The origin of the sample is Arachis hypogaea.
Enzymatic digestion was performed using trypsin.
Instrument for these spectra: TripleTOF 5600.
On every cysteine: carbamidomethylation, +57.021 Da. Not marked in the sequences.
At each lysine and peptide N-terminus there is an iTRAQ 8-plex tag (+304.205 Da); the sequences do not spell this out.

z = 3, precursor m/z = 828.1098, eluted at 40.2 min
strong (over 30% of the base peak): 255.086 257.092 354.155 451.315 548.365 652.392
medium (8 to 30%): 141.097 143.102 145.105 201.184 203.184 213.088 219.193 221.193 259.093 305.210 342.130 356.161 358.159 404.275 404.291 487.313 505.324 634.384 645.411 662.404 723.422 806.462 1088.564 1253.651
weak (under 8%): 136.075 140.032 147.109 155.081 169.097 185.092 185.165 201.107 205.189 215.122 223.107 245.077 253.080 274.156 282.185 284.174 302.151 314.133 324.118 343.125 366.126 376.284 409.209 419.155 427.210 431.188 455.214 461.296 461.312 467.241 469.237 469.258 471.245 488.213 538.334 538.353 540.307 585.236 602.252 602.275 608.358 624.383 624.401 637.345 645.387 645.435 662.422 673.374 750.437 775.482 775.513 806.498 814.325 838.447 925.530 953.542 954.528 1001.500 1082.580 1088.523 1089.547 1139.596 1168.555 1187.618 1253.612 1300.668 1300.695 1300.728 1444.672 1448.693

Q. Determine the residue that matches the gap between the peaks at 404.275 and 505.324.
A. The gap equals 101.049 and corresponds to threonine (T), which has a residue mass of 101.048.

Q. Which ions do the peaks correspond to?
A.
451.315,y1
548.365,y2
662.422,y3
775.513,y4
404.275,b1
505.324,b2
652.392,b3
806.462,b5
953.542,b6
1082.580,b7
1139.596,b8
1253.651,b9
645.387,y3-NH3
487.313,b2-H2O
634.384,b3-H2O
1448.693,b11-NH3
376.284,a1
624.401,a3
324.118,internal PDE-H2O
342.130,internal PDE
358.159,internal DEL
431.188,internal PGFE
471.245,internal DELL
488.213,internal PGFEG
602.252,internal PGFEGN
305.210,tag ion

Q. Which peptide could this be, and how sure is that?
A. VTFPGFEGNPDELLNPK
Probability correct: 99%

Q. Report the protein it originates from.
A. methionine--tRNA ligase (Ahy_A03g016141, A0A445E2D4), residues 849 to 865; number of other genes with the same peptide: 1.

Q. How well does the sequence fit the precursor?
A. The theoretical value, m/z 828.1194, yields a relative error of -11.6 ppm.